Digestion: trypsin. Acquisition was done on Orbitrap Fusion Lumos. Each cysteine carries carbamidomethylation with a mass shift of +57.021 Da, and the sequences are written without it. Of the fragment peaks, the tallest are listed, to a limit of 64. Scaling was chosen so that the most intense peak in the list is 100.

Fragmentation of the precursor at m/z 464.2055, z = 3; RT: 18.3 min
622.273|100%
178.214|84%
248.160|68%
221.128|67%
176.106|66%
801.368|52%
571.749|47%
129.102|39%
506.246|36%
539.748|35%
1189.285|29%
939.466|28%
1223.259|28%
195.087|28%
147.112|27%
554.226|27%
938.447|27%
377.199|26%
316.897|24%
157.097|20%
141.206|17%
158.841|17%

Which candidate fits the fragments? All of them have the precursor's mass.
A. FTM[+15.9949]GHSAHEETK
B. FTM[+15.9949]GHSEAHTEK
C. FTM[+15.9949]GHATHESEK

Candidate A: FTM[+15.9949]GHSAHEETK. b and y ions matched in the spectrum: 8 for A, 6 for B and 5 for C.

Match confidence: near certain
Labelled peaks: 147.11 y1 | 248.16 y2 | 377.20 y3 | 506.25 y4 | 801.37 y7 | 938.45 y8 | 571.75 y10++ | 622.27 y11++ | 129.10 y1-H2O | 539.75 y10-CH4SO++ | 221.13 a2 | 195.09 int(GH)